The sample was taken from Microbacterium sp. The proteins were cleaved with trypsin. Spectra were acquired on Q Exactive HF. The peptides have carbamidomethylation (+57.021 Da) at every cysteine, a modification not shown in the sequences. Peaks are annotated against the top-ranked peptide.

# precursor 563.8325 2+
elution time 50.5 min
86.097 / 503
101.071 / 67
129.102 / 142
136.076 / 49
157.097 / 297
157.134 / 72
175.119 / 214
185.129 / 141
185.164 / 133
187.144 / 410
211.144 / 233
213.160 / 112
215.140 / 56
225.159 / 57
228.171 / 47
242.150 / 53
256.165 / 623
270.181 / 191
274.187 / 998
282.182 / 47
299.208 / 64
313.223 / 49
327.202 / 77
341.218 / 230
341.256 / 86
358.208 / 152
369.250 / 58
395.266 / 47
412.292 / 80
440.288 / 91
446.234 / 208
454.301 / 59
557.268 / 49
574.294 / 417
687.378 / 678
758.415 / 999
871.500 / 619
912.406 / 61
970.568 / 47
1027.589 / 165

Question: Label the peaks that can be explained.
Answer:
175.119: y1 +R
274.187: y2 +V
446.234: y4 +GD
574.294: y5 +Q
687.378: y6 +L
758.415: y7 +A
871.500: y8 +L
970.568: y9 +V
1027.589: y10 +G
157.097: b2 +VG
256.165: b3 +V
369.250: b4 +L
440.288: b5 +A
557.268: y5-NH3
129.102: a2
228.171: a3
341.256: a4
412.292: a5
157.134: int LA-CO
185.129: int LA
185.164: int VL-CO
213.160: int VL
242.150: int LQ
270.181: int GVL
341.218: int GVLA
86.097: imm(L/I)
101.071: imm(Q)

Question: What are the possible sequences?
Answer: VGVLALQGDVR
Match confidence: 99%
Other contenders: none found